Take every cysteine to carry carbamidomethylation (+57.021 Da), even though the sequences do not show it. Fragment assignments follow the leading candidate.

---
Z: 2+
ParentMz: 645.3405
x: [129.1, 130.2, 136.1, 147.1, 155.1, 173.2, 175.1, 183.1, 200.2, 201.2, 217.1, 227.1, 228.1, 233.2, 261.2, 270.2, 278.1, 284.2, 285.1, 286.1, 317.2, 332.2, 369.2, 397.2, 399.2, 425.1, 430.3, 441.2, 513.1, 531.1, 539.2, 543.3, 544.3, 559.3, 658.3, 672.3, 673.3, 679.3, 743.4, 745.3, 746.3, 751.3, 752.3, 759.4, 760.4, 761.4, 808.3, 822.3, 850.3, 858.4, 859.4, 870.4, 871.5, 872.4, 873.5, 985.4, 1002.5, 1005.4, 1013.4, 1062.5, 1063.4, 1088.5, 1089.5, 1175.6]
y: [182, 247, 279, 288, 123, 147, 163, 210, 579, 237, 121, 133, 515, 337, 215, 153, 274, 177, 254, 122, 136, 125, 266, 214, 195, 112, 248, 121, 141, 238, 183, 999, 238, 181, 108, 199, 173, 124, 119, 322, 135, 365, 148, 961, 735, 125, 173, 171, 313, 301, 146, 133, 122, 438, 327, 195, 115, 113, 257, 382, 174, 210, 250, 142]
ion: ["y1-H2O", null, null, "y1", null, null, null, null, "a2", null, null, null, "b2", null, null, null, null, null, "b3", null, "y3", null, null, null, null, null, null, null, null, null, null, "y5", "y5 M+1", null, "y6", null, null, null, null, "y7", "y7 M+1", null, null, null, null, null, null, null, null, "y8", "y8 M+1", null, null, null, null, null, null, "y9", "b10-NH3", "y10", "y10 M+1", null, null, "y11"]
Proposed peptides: {"NLGFISDPEGIK": 0.99}
Mods: none; Calculated monoisotopic mass: 1288.6663 Da; Explained intensity: 34%; Cleavages seen: 9 of 11; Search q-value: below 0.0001

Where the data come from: Taxonomy: Trichodesmium erythraeum IMS101. Experimental condition: strain: IMS101. The proteins underwent trypsin digestion. For these measurements the instrument was Orbitrap Fusion. The fragment scans are low resolution (about ±0.5 m/z).